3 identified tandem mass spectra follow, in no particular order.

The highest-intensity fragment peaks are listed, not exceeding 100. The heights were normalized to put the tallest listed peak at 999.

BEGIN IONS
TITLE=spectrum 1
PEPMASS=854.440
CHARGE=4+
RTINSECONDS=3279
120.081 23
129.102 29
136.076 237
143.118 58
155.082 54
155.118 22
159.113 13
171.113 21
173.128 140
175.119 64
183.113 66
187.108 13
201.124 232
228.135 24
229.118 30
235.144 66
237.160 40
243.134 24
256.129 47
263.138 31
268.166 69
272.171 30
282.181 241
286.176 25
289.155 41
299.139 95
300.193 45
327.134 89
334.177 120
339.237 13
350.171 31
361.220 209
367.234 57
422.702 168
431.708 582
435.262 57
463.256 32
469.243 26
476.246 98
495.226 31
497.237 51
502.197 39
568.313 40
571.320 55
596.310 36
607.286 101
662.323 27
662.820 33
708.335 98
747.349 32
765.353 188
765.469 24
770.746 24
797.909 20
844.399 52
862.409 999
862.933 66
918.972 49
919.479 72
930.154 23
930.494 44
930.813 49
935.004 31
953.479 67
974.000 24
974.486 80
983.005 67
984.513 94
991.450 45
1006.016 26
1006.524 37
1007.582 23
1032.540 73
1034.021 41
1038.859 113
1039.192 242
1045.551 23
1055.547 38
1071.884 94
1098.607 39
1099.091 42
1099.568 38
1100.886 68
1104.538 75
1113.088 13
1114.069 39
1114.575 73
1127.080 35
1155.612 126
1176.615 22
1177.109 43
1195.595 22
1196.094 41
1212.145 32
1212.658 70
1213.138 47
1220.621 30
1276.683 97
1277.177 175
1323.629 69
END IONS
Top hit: ISVYYNEATGGKYVPRAILVDLEPGTMDSVR picked at isotope +1, probability 0.85
Calculated monoisotopic mass: 3412.7337 Da | Protein: Tubulin beta chain (TUBB, P07437) | Measured neutral mass: 3413.731 Da (M+1 peak)
Fragment annotation: 136.076 = Y immonium; 155.082 = int. PG; 159.113 = int. SV-CO; 173.128 = a2; 175.119 = y1; 183.113 = b2-H2O; 187.108 = int. SV; 201.124 = b2; 229.118 = int. DL; 235.144 = int. VY-CO; 243.134 = int. LE; 256.129 = int. PGT; 263.138 = int. VY; 282.181 = b3-H2O; 299.139 = int. YY-CO; 300.193 = b3; 327.134 = int. YY; 350.171 = int. SVY; 361.220 = y3; 422.702 = y8-H2O++; 431.708 = y8++; 435.262 = a4; 463.256 = b4; 476.246 = y4; 502.197 = int. PGTMD; 607.286 = y5; 708.335 = y6; 747.349 = y7-H2O; 765.353 = y7; 770.746 = b21+++; 844.399 = y8-H2O; 862.409 = y8; 930.154 = y26+++; 930.494 = y26+++ isotope; 935.004 = y17++; 983.005 = b18-H2O++; 984.513 = y27+++; 991.450 = y9; 1038.859 = y28+++; 1039.192 = y28+++ isotope; 1071.884 = y29+++; 1100.886 = y30+++; 1104.538 = y10; 1155.612 = b21++; 1212.145 = b22++; 1276.683 = b23++; 1277.177 = b23++ isotope

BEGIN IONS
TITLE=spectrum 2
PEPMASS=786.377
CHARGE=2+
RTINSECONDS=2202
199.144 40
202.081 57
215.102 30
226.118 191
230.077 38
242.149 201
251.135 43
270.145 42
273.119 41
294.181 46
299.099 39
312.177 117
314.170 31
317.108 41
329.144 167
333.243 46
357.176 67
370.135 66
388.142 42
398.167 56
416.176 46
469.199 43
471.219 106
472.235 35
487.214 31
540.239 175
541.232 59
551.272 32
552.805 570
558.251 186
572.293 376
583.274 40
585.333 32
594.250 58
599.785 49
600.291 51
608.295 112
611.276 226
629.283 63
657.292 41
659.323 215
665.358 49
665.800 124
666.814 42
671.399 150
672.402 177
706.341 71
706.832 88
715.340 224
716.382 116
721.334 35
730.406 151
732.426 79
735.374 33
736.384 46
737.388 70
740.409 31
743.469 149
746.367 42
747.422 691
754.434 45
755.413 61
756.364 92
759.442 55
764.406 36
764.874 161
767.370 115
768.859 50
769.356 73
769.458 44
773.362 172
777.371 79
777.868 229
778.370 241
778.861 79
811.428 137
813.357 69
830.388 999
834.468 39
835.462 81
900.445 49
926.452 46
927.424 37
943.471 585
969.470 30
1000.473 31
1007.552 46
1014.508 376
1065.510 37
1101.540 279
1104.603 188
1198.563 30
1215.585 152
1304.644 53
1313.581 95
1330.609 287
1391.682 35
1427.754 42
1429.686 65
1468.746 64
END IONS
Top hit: (carb)-VVDNSALGNSPYHR, probability 0.99
Calculated monoisotopic mass: 1570.7488 Da | Protein: Large ribosomal subunit protein uL14m (MRPL14, Q6P1L8) | Measured neutral mass: 1570.739 Da
Fragment annotation: 202.081 = int. NS; 215.102 = int. VD; 230.077 = int. DN; 242.149 = b2; 273.119 = int. NSA; 299.099 = int. DNS-H2O; 312.177 = y2; 317.108 = int. DNS; 329.144 = int. VDN; 357.176 = b3; 416.176 = int. VDNS; 471.219 = b4; 472.235 = y8++; 540.239 = b5-H2O; 551.272 = y10++; 558.251 = b5; 572.293 = y4; 599.785 = y11-NH3++; 600.291 = y11-NH3++ isotope; 608.295 = y11++; 611.276 = b6-H2O; 629.283 = b6; 657.292 = y12-NH3++; 659.323 = y5; 706.341 = y13-H2O++; 706.832 = y13-NH3++; 715.340 = y13++; 773.362 = y6; 777.371 = precursor-H2O++; 777.868 = precursor-NH3++; 778.370 = precursor-NH3++ isotope; 813.357 = y7-NH3; 830.388 = y7; 926.452 = y8-NH3; 943.471 = y8; 1000.473 = b10; 1014.508 = y9; 1101.540 = y10; 1198.563 = y11-NH3; 1215.585 = y11; 1313.581 = y12-NH3; 1330.609 = y12; 1429.686 = y13

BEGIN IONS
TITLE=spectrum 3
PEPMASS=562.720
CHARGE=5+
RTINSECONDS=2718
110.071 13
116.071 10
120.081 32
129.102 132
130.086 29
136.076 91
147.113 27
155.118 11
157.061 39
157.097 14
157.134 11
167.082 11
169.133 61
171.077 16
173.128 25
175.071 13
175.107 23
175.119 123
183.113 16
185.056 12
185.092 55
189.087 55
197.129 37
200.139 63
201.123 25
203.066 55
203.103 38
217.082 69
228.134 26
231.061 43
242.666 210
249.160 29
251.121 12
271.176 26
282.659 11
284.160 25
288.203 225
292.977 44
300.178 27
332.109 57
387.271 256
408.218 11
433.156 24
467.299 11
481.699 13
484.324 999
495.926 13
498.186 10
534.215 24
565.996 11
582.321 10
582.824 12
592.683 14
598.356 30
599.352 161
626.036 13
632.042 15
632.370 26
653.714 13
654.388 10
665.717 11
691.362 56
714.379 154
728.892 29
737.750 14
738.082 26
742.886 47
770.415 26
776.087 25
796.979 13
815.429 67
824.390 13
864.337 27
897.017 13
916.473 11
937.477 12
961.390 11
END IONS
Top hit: SEKPLRSIKRIFHTVTTTDDPVIR, probability 0.99
Calculated monoisotopic mass: 2808.5610 Da | Protein: Eukaryotic translation initiation factor 3 subunit D (EIF3D, O15371) | Measured neutral mass: 2808.564 Da
Fragment annotation: 110.071 = H immonium; 120.081 = F immonium; 169.133 = int. PV-CO; 173.128 = int. SI-CO; 175.107 = int. TT-CO; 175.119 = y1; 183.113 = int. SI-H2O; 185.092 = int. TT-H2O; 189.087 = a2; 197.129 = int. PV; 201.123 = int. SI; 203.066 = int. DD-CO; 203.103 = int. TT; 217.082 = b2; 231.061 = int. DD; 242.666 = y4++; 271.176 = y2-NH3; 288.203 = y2; 300.178 = y5++; 332.109 = int. TDD; 387.271 = y3; 408.218 = y7++; 433.156 = int. TTDD; 467.299 = y4-NH3; 484.324 = y4; 582.321 = y5-NH3; 598.356 = b10++; 599.352 = y5; 632.042 = b16+++; 665.717 = b17+++; 714.379 = y6; 737.750 = b19+++; 738.082 = b19+++ isotope; 742.886 = y13-NH3++; 776.087 = b20+++; 796.979 = b13++; 815.429 = y7; 897.017 = b15++; 916.473 = y8

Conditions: The sample derives from Homo sapiens. Peptides were generated by digestion with trypsin. The fragmentation method was HCD.